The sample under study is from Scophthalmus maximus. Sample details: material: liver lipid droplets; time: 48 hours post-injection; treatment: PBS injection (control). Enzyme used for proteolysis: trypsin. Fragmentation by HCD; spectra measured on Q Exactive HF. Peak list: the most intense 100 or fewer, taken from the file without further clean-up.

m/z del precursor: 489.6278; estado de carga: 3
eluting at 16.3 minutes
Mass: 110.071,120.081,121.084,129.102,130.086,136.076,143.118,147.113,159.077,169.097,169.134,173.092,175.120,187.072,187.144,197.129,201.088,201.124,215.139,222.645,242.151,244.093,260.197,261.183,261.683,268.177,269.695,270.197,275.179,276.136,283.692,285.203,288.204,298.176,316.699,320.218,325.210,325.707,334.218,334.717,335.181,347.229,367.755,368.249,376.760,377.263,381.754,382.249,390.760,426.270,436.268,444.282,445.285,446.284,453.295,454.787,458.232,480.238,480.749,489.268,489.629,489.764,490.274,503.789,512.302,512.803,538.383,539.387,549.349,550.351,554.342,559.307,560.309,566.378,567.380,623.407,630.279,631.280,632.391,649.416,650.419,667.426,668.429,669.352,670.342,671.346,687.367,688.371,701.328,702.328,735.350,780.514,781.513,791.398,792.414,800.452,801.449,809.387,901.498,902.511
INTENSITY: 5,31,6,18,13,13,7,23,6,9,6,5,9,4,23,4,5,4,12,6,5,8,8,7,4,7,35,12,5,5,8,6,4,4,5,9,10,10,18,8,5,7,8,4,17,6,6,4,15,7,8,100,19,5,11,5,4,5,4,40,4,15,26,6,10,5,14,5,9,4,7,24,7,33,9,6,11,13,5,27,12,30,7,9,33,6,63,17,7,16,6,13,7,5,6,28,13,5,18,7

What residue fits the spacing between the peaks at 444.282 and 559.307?
For a gap of 115.025, the match is aspartate (D), with residue mass 115.027.

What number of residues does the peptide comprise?
Number of residues: 13.

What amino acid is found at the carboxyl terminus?
That is lysine (K).

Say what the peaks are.
147.11 = y1; 260.20 = y2; 347.23 = y3; 444.28 = y4; 222.65 = y4++; 559.31 = y5; 687.37 = y6; 800.45 = y7; 901.50 = y8; 285.20 = b2; 453.30 = b4; 566.38 = b5; 283.69 = b5++; 667.43 = b6; 334.22 = b6++; 780.51 = b7; 390.76 = b7++; 454.79 = b8++; 512.30 = b9++; 129.10 = y1-H2O; 130.09 = y1-NH3; 426.27 = y4-H2O; 669.35 = y6-H2O; 670.34 = y6-NH3; 335.18 = y6-H2O++; 268.18 = b2-NH3; 436.27 = b4-NH3; 549.35 = b5-NH3; 275.18 = b5-NH3++; 649.42 = b6-H2O; 325.21 = b6-H2O++; 325.71 = b6-NH3++; 381.75 = b7-H2O++; 503.79 = b9-NH3++; 538.38 = a5; 489.63 = precursor+++; 169.10 = PA internal; 187.14 = IT-CO internal; 197.13 = IT-H2O internal; 201.12 = SI internal; 215.14 = IT internal; 242.15 = LQ internal; 244.09 = QD internal; 298.18 = PSI internal; 334.72 = b6++ M+1; 445.29 = y4 M+1; 446.28 = y4 M+2; 512.80 = b9++ M+1; 539.39 = a5 M+1; 550.35 = b5-NH3 M+1; 560.31 = y5 M+1; 567.38 = b5 M+1; 650.42 = b6-H2O M+1; 668.43 = b6 M+1; 671.35 = y6-NH3 M+1; 688.37 = y6 M+1; 781.51 = b7 M+1; 801.45 = y7 M+1

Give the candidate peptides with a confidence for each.
  KRPAITLQDPSIK, 99%

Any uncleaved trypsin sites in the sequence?
Count: 1. Location: after K1.